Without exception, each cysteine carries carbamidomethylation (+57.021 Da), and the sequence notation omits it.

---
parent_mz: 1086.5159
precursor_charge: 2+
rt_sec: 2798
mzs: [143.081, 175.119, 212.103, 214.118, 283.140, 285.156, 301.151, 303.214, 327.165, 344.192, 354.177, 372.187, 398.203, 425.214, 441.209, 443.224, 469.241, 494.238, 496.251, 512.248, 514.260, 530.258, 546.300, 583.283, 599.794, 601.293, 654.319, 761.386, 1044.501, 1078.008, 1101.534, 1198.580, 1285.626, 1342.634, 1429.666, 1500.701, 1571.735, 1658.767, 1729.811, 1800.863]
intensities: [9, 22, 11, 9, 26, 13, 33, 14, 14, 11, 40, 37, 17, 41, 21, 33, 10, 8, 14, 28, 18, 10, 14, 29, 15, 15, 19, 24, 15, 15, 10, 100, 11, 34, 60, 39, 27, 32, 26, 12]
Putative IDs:
1) AASAAAASAASGSPGPGEGSAGGEKR [0.99]
Modified residues: none
Precursor mass error: -1.4 ppm
Intensity explained: 86%
Bonds covered: 16 of 25
Organism: Homo sapiens
Neutral mass: 2171.017 Da
Order not shown by the fragments: S3-A4, G12-S13, P16-E18, G19-A21, G22-E24
Peak identities:
mz,ion
143.081,b2
175.119,y1
212.103,b3-H2O
214.118,int(AAA)
283.140,b4-H2O
285.156,int(AAAA)
301.151,b4
303.214,y2
344.192,a5
354.177,b5-H2O
372.187,b5
425.214,b6-H2O
443.224,b6
496.251,b7-H2O
514.260,b7
546.300,y5
583.283,b8-H2O
599.794,y13^2
601.293,b8
654.319,b9-H2O
761.386,y8
1044.501,y11
1078.008,prec-NH3^2
1101.534,y12
1198.580,y13
1342.634,y15
1429.666,y16
1500.701,y17
1571.735,y18
1658.767,y19
1729.811,y20

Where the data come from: Sample origin: Homo sapiens. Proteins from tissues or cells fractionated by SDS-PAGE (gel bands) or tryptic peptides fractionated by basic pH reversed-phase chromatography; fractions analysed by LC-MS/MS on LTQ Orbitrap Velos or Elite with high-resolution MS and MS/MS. Sample conditions: clinical group: histologically normal; time: fetal; material: ovary; extract: basic reversed-phase peptide fractionation; method: basic reversed-phase fractionation, LTQ Orbitrap Elite; fraction: 03. The spectra were recorded with HCD fragmentation.